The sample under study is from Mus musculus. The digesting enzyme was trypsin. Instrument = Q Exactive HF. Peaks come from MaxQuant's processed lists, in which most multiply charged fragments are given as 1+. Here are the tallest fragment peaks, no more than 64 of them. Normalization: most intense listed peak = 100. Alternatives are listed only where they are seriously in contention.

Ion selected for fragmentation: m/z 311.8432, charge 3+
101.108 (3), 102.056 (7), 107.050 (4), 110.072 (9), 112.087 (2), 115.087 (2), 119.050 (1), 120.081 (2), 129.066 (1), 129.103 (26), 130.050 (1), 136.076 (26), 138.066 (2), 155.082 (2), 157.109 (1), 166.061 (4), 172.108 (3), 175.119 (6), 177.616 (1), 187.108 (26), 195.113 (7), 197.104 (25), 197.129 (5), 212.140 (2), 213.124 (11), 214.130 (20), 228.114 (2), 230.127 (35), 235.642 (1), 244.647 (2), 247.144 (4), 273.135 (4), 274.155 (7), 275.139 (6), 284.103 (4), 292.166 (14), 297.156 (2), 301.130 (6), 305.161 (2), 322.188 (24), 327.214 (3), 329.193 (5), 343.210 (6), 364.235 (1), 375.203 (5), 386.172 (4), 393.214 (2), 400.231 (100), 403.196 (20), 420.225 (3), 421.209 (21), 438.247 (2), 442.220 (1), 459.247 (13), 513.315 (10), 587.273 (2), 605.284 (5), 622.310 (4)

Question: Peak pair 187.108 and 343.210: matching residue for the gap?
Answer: Peak-to-peak difference 156.102; matches arginine (R), residue mass 156.101.

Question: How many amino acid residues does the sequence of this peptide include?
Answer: The peptide is 8 residues long.

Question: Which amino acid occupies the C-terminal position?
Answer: A, that is, alanine.

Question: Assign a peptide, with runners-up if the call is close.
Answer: KYELGRPA (prob. 0.99)

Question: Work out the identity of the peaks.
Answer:
y4	400.231
Y immonium	136.076
y2	187.108
b3	421.209
internal GR	214.130
b3-18	403.196
b2	292.166
y5	513.315
E immonium	102.056
b2-18	274.155
y3	343.210
b2-17	275.139
a1	101.108
internal LGR	327.214
y3^2+	172.108
R-17 immonium	112.087
a3	393.214

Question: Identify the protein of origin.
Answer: Small ribosomal subunit protein eS8 (Rps8, P62242), residues 26 to 33.

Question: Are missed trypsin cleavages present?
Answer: Uncut after K1; total 1.